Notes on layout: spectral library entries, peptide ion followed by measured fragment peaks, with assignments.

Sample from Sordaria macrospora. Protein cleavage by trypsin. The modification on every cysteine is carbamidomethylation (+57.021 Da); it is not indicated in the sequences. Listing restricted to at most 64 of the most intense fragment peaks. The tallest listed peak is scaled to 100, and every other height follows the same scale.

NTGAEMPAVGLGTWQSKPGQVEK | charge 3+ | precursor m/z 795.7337
{169.091, 10} {171.076, 19} {188.103, 29}[a2] {198.087, 8}[b2-H2O] {199.071, 6}[b2-NH3]
{216.098, 51}[b2] {232.140, 9} {255.109, 7}[b3-H2O] {258.109, 12}[internal-GAE] {268.165, 9}[internal-PAV]
{273.118, 14}[b3] {297.156, 5} {325.185, 6}[internal-PAVG] {327.129, 4}[b4-NH3] {344.156, 8}[b4]
{359.154, 4}[internal-TGAE] {375.222, 6}[y3] {410.276, 7} {418.219, 27} {438.271, 7}[internal-PAVGL]
{455.186, 6}[b5-H2O] {456.171, 10}[b5-NH3] {473.198, 11}[b5] {511.213, 7} {517.288, 11}
{528.241, 6} {586.221, 6}[b6-H2O] {587.216, 9}[b6-NH3] {588.324, 32} {657.357, 57}[y6]
{703.351, 32} {758.402, 6} {785.458, 6}[y7] {804.400, 45} {807.934, 5}
{872.483, 15}[y8] {882.980, 9} {891.981, 53} {951.467, 59} {956.392, 5}
{957.003, 5}[y18^2] {957.508, 21} {983.522, 8}[y9-NH3] {1000.544, 7}[y9] {1013.441, 4}
{1022.024, 8} {1062.512, 6} {1080.508, 21}[b12-H2O] {1086.050, 14} {1100.467, 5}
{1118.474, 8} {1125.594, 9} {1181.553, 9}[b13-H2O] {1186.613, 11}[y10] {1187.627, 12}[y10 isotope]
{1270.538, 4} {1287.662, 6}[y11] {1288.651, 7} {1344.686, 46}[y12] {1435.609, 8}
{1458.777, 5} {1514.803, 34}[y14] {1613.863, 19}[y15] {1781.953, 100}[y17]
Reliability: 0.99

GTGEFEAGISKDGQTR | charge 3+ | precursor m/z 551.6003
{120.075, 15} {129.102, 12} {130.050, 3} {131.082, 37}[a2] {141.066, 21}[b2-H2O]
{143.118, 4} {153.066, 4} {159.076, 38}[b2] {170.044, 2} {175.119, 6}[y1]
{187.071, 21}[internal-GE] {198.087, 17}[b3-H2O] {216.098, 3}[b3] {216.133, 8}[internal-SK] {220.072, 2}
{231.113, 4} {238.081, 3} {249.123, 14}[internal-EF-CO] {259.108, 4}[internal-EF-H2O] {276.167, 4}[y2]
{277.118, 20}[internal-EF] {288.118, 2}[internal-TGE] {299.135, 2} {317.146, 4}[a4] {325.187, 4}
{327.129, 5}[b4-H2O] {334.139, 9}[internal-GEF] {343.196, 2} {345.140, 4}[b4] {348.155, 5}[internal-FEA]
{367.141, 2} {385.151, 2} {405.176, 4}[internal-FEAG] {406.160, 2}[internal-EFE] {413.144, 4}
{435.187, 2}[internal-TGEF] {452.746, 2}[y8^2] {461.246, 36}[y4] {463.180, 4}[internal-GEFE] {474.200, 2}[b5-H2O]
{490.263, 5} {507.768, 1}[y10-H2O^2] {515.209, 6} {534.218, 2} {542.190, 2}
{572.291, 11}[y11-H2O^2] {576.273, 39}[y5] {591.240, 5} {704.370, 25}[y6] {710.343, 5}[y13-H2O^2]
{719.351, 7}[y13^2] {731.302, 2}[b8-H2O] {773.379, 2} {774.371, 6}[y7-NH3] {791.402, 100}[y7]
{904.487, 13}[y8] {944.470, 1} {961.504, 67}[y9] {1032.544, 91}[y10] {1034.476, 4}
{1161.580, 45}[y11] {1308.642, 64}[y12] {1476.698, 7}[y14-H2O] {1494.710, 62}[y14]
Reliability: 0.99